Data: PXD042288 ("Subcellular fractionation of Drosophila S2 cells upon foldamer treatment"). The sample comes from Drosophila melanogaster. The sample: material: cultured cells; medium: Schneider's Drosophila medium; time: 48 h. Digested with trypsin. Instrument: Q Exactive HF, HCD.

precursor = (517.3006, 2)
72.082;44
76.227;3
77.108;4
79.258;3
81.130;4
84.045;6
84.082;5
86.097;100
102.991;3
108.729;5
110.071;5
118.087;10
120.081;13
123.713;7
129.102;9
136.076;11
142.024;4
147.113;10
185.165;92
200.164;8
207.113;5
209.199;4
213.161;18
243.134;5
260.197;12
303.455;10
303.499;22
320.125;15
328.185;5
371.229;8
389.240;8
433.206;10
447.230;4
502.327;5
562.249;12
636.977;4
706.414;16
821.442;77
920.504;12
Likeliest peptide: LVDGFLELK, near certain, 99%
Modifications: none | Monoisotopic mass: 1032.5855 Da | Explained intensity: 79% | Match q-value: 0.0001 | Measured neutral mass: 1032.587 Da | Order taken from the database: G4-F5
Peak labels: 72.082: immonium V | 84.045: immonium E-H2O | 84.082: immonium K-NH3 | 86.097: immonium L/I | 120.081: immonium F | 129.102: y1-H2O | 147.113: y1 | 185.165: a2 | 213.161: b2 | 243.134: LE internal | 260.197: y2 | 320.125: DGF internal | 328.185: b3 | 371.229: y3-H2O | 389.240: y3 | 433.206: DGFL internal | 502.327: y4 | 706.414: y6 | 821.442: y7 | 920.504: y8